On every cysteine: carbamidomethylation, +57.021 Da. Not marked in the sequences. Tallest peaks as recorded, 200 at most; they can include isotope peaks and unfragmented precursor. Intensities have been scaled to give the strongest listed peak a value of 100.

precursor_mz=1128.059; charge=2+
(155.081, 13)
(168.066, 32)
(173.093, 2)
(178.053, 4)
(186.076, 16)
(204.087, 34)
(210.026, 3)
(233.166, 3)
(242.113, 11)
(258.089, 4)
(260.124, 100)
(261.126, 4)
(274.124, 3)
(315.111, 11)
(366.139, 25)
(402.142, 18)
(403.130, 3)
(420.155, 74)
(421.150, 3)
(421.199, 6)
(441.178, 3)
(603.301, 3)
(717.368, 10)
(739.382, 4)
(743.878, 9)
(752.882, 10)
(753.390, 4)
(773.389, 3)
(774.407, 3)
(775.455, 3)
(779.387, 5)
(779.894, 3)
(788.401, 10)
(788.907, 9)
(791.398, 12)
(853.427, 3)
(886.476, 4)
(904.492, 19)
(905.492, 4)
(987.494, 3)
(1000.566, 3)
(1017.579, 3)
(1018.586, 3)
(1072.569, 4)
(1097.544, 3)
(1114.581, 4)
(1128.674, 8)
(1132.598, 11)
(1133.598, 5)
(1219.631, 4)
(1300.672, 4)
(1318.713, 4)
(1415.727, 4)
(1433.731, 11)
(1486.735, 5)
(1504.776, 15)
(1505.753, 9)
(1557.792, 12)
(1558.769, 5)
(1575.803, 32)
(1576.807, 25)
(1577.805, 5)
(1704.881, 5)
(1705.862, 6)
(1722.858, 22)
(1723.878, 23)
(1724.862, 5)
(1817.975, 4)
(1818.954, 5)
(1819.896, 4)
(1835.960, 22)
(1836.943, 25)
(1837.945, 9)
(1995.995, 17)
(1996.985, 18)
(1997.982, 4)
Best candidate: EVGTPHGIILDSVDAAFICPGS
Confidence: 99%
Elemental formula: C99H155N25O33S | Calculated mass: 2254.0940 Da | Intensity explained: 69% | Cleavages seen: 12 of 21 | Protein: Hemopexin (HPX, P02790) | Protein positions: 348-369 | Precursor neutral mass: 2254.103 Da | Cleavage: one end was not made by the enzyme
What each peak is: [(260.124, "y3"), (420.155, "y4"), (1575.803, "b16"), (1576.807, "b16 iso1"), (1722.858, "b17"), (1835.960, "b18"), (904.492, "b9"), (402.142, "y4-H2O"), (1996.985, "b19 iso1"), (1995.995, "b19"), (1504.776, "b15"), (155.081, "PG internal"), (791.398, "b8"), (1557.792, "b16-H2O"), (1433.731, "b14"), (1132.598, "b11"), (242.113, "y3-H2O"), (315.111, "CPG internal"), (717.368, "b14++"), (788.401, "b16++"), (752.882, "b15++"), (788.907, "b16++ iso1"), (743.878, "b15-H2O++"), (1486.735, "b15-H2O"), (1704.881, "b17-H2O"), (779.387, "b16-H2O++"), (1577.805, "b16 iso2"), (1133.598, "b11 iso1"), (1318.713, "b13"), (1219.631, "b12"), (886.476, "b9-H2O"), (1817.975, "b18-H2O"), (1415.727, "b14-H2O"), (261.126, "y3 iso1"), (1997.982, "b19 iso2"), (1300.672, "b13-H2O"), (905.492, "b9 iso1"), (258.089, "CP internal"), (753.390, "b15++ iso1"), (1114.581, "b11-H2O"), (773.389, "b8-H2O"), (1017.579, "b10"), (1018.586, "b10 iso1"), (274.124, "IC internal"), (779.894, "b16-H2O++ iso1")]

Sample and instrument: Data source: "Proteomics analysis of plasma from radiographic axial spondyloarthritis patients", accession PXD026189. Source species: Homo sapiens. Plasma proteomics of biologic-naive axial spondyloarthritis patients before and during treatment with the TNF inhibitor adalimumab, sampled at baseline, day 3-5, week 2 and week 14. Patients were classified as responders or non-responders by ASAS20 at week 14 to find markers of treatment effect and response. Conditions of this sample: material: depleted plasma; treatment: adalimumab; clinical group: axial spondyloarthritis, responder. Enzyme used for proteolysis: trypsin. Spectra were acquired on Q Exactive HF.